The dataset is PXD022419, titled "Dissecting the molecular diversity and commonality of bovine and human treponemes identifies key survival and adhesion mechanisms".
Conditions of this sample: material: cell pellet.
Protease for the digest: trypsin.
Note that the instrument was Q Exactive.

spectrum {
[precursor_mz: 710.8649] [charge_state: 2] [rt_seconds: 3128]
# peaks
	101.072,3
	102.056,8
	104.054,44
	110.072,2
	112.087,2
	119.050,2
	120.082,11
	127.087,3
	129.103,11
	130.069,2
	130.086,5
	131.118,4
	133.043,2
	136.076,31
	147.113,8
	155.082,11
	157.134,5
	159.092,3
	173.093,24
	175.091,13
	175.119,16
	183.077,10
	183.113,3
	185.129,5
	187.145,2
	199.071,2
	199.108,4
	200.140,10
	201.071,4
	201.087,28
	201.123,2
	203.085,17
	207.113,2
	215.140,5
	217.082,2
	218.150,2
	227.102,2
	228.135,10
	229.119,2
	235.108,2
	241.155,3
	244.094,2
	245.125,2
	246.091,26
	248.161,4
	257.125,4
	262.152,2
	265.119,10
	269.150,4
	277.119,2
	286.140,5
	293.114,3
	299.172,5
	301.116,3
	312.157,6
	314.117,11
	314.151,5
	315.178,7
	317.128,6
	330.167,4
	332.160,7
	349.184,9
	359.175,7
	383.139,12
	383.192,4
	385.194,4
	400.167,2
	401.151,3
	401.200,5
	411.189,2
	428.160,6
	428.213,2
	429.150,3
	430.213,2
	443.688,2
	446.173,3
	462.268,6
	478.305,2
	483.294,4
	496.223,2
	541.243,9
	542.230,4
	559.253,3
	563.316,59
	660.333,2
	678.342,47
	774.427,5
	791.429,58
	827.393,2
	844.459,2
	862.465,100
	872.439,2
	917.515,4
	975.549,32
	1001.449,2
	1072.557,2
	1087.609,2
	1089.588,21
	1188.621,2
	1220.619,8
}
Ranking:
#1 EAMNLAIDTISSR - 99%
PTMs: none
Elemental formula: C58H101N17O22S
Calculated mass: 1419.7028 Da
Mass error: +8.8 ppm
Intensity explained: 73%
Backbone bonds with an ion: 11 of 12
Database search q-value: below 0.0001
Protein: Protein translocase subunit SecD (secD, A0AA87NUB8)
Position in protein: 178-190
Measured neutral mass: 1419.715 Da
Order taken from the database: E1-A2
Peak annotations: 175.119 -> y1, 262.152 -> y2, 349.184 -> y3, 462.268 -> y4, 563.316 -> y5, 678.342 -> y6, 791.429 -> y7, 862.465 -> y8, 975.549 -> y9, 1089.588 -> y10, 201.087 -> b2, 446.173 -> b4, 559.253 -> b5, 245.125 -> y2-NH3, 332.160 -> y3-NH3, 660.333 -> y6-H2O, 844.459 -> y8-H2O, 1072.557 -> y10-NH3, 183.077 -> b2-H2O, 314.117 -> b3-H2O, 428.160 -> b4-H2O, 429.150 -> b4-NH3, 541.243 -> b5-H2O, 542.230 -> b5-NH3, 102.056 -> a1, 173.093 -> a2, 157.134 -> internal LA-CO, 175.091 -> internal AM-CO, 183.113 -> internal IS-H2O, 185.129 -> internal LA, 187.145 -> internal TI-CO, 199.071 -> internal DT-H2O, 200.140 -> internal NL-CO, 201.123 -> internal IS, 203.085 -> internal AM, 215.140 -> internal TI, 217.082 -> internal DT, 228.135 -> internal NL, 229.119 -> internal ID, 246.091 -> internal MN, 299.172 -> internal NLA, 312.157 -> internal IDT-H2O, 317.128 -> internal AMN, 330.167 -> internal IDT, 359.175 -> internal MNL, 430.213 -> internal AMNL, 104.054 -> imm. M, 112.087 -> imm. R-NH3